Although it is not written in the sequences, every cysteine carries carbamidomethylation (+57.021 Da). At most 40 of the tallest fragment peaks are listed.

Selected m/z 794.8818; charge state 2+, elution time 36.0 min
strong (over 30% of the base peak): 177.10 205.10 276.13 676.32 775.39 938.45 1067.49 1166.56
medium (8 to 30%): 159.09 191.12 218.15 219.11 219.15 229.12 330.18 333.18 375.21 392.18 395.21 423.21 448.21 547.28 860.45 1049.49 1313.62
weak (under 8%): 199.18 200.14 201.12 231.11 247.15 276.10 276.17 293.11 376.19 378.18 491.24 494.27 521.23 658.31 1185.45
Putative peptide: GFAFVEYVEVDDAK [0.99]
Mods: none
Chemical formula: C74H105N15O24
Monoisotopic mass: 1587.7457 Da
Mass error: +2.1 ppm
Backbone bonds with an ion: 11 of 13
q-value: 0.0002
Measured neutral mass: 1587.749 Da
Ion assignments: 218.15 y2, 333.18 y3, 448.21 y4, 547.28 y5, 676.32 y6, 775.39 y7, 938.45 y8, 1067.49 y9, 1166.56 y10, 1313.62 y11, 205.10 b2, 276.13 b3, 423.21 b4, 200.14 y2-H2O, 201.12 y2-NH3, 658.31 y6-H2O, 1049.49 y9-H2O, 177.10 a2, 395.21 a4, 191.12 internal-FA-CO, 219.11 internal-FA, 219.15 internal-FV-CO, 229.12 internal-VE, 247.15 internal-FV, 293.11 internal-EY, 376.19 internal-FVE, 392.18 internal-VEY, 521.23 internal-EYVE

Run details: Conditions of this sample: organism: Plasmodium falciparum; strain: NF54; extract: streptavidin pull-down of biotinylated proteins; method: nanoLC-MS/MS Orbitrap Exploris 480 DDA positive mode. The peptides come from proteins digested with trypsin. Fragmented using HCD.